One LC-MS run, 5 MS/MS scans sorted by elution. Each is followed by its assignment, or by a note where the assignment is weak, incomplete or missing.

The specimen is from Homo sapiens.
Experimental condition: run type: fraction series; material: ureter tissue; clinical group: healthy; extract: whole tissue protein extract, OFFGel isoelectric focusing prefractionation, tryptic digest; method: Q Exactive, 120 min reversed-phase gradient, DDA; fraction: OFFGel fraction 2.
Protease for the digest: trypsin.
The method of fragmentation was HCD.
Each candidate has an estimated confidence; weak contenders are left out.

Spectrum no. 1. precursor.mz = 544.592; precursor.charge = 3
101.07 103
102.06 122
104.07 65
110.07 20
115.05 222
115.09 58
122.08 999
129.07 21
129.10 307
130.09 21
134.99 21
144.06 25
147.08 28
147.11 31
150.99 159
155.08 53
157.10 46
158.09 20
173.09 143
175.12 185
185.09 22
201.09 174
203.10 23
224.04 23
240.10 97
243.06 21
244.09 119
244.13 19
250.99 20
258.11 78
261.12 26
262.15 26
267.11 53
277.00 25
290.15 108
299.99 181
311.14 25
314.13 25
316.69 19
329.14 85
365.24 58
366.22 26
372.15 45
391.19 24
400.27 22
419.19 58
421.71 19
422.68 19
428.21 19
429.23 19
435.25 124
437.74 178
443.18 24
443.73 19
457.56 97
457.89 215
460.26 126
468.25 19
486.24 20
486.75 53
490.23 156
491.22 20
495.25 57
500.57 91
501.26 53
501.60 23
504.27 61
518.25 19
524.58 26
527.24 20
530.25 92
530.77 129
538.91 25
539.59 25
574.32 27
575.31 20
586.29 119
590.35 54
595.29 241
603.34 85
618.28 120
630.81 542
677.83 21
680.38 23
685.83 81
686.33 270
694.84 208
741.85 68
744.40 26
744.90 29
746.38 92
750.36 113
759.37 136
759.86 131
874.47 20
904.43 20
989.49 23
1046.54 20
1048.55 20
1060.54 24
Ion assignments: y1 +R 175.12, y2 +D 290.15, y3 +E 419.19, y4 +A 490.23, y5 +Q 618.28, y6 +K 746.38, y7 +K 874.47, y7++ 437.74, y8 +D 989.49, y8++ 495.25, y9 +A 1060.54, y9++ 530.77, y10++ +E 595.29, y11++ +A 630.81, y12++ +Q 694.84, y13++ +E 759.37, b1 +[+43.0058]-A 115.05, b2 +E 244.09, b3 +Q 372.15, b4 +A 443.18, y1-NH3 158.09, y7-NH3++ 429.23, y10-H2O++ 586.29, y12-H2O++ 685.83, y12-NH3++ 686.33, y13-H2O++ 750.36, p-NH3+++ 538.91, internal AE-CO 173.09, internal AE 201.09, internal EQ-H2O 240.10, internal DK 244.13, internal EQ 258.11, internal EQA-H2O 311.14, internal EQA 329.14, Imm-Q 101.07, Imm-E 102.06
Rank 1: [+43.0058]-AEQAEADKKQAEDR (0.99)

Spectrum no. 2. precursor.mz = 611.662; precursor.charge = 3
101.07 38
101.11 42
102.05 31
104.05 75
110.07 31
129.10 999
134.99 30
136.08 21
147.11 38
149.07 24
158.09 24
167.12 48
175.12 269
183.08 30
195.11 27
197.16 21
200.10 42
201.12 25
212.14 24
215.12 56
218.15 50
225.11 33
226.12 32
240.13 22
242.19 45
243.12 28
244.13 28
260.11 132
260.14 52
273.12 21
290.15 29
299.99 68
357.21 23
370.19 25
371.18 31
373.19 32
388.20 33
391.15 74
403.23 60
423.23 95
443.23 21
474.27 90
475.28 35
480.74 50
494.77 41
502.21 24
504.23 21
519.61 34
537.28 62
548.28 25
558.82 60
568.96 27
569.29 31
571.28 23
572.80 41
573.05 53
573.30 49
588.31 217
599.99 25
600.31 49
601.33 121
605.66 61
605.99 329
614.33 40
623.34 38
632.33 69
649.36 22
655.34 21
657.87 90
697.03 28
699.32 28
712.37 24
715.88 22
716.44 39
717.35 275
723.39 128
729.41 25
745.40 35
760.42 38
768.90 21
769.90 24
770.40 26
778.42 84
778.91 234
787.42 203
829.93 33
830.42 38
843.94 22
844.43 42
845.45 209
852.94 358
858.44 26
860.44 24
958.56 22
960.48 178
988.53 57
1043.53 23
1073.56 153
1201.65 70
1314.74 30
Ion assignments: y1 +R 175.12, y2 +D 290.15, y3 +L 403.23, y4 +A 474.27, y5 +N 588.31, y6 +E 717.35, y7 +K 845.45, y7++ 423.23, y8 +D 960.48, y8++ 480.74, y9 +L 1073.56, y9++ 537.28, y10 +K 1201.65, y10++ 601.33, y11 +L 1314.74, y11++ 657.87, y12++ +M 723.39, y13++ +Q 787.42, y14++ +M 852.94, y14+++ 568.96, b2 +KM 260.14, b3 +Q 388.20, b5 +ML 632.33, b6 +K 760.42, b8 +LD 988.53, b8++ 494.77, b9++ +K 558.82, b10++ +E 623.34, b12++ +NA 715.88, b14++ +LD 829.93, y1-NH3 158.09, y2-NH3 273.12, y5-NH3 571.28, y11-NH3++ 649.36, y13-H2O++ 778.42, y13-NH3++ 778.91, y14-H2O++ 843.94, y14-NH3++ 844.43, b2-NH3 243.12, b3-H2O 370.19, b3-NH3 371.18, b4-NH3 502.21, b10-H2O++ 614.33, a1 101.11, p-H2O+++ 605.66, p-NH3+++ 605.99, internal LK 242.19, internal DK 244.13, internal MQ 260.11, internal KLD 357.21, internal QML 373.19, internal MQM 391.15, Imm-Q 101.07, Imm-E 102.05, Imm-M 104.05, y14+++ isotope 569.29
Rank 1: KMQMLKLDKENALDR (0.50); KMQMLKLDKENAIDR (0.50)

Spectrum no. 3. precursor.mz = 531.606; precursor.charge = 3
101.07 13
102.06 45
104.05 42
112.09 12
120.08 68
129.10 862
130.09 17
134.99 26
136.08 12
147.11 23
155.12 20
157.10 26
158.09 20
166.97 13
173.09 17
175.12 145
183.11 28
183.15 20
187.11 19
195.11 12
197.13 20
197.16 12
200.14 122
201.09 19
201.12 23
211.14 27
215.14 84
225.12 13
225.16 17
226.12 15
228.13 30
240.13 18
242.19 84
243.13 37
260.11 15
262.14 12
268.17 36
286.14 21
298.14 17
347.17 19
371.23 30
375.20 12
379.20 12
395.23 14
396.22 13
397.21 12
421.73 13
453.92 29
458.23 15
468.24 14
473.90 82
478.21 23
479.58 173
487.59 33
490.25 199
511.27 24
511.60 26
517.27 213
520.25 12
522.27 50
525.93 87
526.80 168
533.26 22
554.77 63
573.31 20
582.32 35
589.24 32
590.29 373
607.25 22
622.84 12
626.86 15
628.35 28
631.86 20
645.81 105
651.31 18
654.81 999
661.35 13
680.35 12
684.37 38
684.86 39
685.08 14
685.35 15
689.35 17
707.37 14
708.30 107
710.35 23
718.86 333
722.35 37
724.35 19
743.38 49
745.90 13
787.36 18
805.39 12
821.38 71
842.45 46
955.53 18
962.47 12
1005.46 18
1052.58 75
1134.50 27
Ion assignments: y1 +R 175.12, y3 +AE 375.20, y4 +F 522.27, y5 +E 651.31, y6 +A 722.35, y8++ +TR 490.25, y9++ +E 554.77, y10++ +A 590.29, y11++ +E 654.81, y12++ +K 718.86, y12+++ 479.58, b1 +[+43.0058]-L 157.10, y1-NH3 158.09, y8-NH3 962.47, y11-H2O++ 645.81, y12-NH3++ 710.35, b2-NH3 268.17, b3-H2O 396.22, b3-NH3 397.21, a1 129.10, p-NH3+++ 525.93, internal EA-CO 173.09, internal EA 201.09, internal KEAE 458.23, Imm-E 102.06, Imm-R-NH3 112.09, Imm-F 120.08
Rank 1: [+43.0058]-LKEAETRAEFAER (0.99)

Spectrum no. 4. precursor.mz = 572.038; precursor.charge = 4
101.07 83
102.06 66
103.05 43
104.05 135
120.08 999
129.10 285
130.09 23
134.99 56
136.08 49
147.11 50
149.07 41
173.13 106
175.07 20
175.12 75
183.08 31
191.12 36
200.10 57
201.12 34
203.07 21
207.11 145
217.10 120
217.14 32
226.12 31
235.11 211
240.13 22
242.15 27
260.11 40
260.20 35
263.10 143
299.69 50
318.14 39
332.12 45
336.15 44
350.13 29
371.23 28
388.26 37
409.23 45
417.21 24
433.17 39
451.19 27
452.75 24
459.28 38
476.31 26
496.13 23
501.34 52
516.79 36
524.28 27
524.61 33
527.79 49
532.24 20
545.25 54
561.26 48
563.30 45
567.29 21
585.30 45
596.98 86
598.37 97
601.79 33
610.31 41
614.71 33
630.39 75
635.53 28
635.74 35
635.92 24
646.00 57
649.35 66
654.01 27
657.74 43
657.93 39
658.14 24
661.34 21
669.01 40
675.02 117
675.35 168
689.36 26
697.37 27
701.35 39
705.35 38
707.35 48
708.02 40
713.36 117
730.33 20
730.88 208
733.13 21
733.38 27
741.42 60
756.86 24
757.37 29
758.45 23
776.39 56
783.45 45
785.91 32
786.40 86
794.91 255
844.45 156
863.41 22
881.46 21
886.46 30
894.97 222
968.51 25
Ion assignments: y1 +R 175.12, y5 598.37, y5++ 299.69, y7 +GQ 783.45, y9++ +RD 527.79, y10++ +D 585.30, y11++ +K 649.35, y12++ +Y 730.88, y13++ +Q 794.91, y14++ +V 844.45, y14+++ 563.30, y15++ +T 894.97, y15+++ 596.98, y16++ +F 968.51, y16+++ 646.00, y17+++ +S 675.02, y18+++ +D 713.36, b2 +FD 263.10, b3 +S 350.13, y13-H2O++ 785.91, y13-NH3++ 786.40, y15-NH3++ 886.46, b3-H2O 332.12, a2 235.11, internal TV-CO 173.13, internal DS-CO 175.07, internal TV 201.12, internal DS 203.07, internal QP 226.12, internal SFT-H2O 318.14, internal SFT 336.15, internal DSFT 451.19, Imm-Q 101.07, Imm-F 120.08, Imm-Y 136.08, y17+++ isotope 675.35
Rank 1: FDSFTVQYKDRDGQPQVVR (0.99)

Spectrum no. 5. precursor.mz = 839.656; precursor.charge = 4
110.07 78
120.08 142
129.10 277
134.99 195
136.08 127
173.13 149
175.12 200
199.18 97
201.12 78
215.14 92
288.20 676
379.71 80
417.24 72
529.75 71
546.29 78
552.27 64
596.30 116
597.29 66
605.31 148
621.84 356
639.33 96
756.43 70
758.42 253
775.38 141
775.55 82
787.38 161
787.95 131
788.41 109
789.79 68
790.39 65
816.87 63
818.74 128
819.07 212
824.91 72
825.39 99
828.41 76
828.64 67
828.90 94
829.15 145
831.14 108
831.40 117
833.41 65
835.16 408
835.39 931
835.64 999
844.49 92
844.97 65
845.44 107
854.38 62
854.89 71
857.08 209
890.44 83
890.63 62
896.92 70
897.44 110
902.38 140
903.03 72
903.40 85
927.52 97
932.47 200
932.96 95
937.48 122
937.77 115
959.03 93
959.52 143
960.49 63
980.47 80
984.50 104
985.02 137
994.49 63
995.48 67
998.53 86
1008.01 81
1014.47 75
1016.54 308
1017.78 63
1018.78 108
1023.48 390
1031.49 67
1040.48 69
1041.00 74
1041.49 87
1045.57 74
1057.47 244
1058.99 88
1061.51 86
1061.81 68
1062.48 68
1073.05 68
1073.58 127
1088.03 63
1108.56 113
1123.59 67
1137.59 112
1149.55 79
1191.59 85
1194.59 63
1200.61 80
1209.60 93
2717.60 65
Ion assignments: y1 +R 175.12, y2 +I 288.20, y3 +E 417.24, y4 +E 546.29, y6 +LE 788.41, y10++ 621.84, y13++ +YQD 824.91, y16++ +ASG 932.47, y20++ 1149.55, y21+++ +R 818.74, y22+++ +D 857.08, y24+++ +LE 937.77, b6 787.38, b8++ +DR 529.75, b15++ 854.38, b18++ +YQD 1057.47, b25+++ 980.47, b26+++ +E 1023.48, y8-NH3 998.53, y18-H2O++ 1031.49, b8-H2O 1040.48, b8-NH3 1041.49, b14-H2O++ 816.87, p-H2O++++ 835.16, p-NH3++++ 835.39, Imm-F 120.08, Imm-Y 136.08, p-NH3++++ isotope 835.64, b15++ isotope 854.89
Rank 1: QMRELEDRFASEASGYQDNIARLEEEIR (0.90)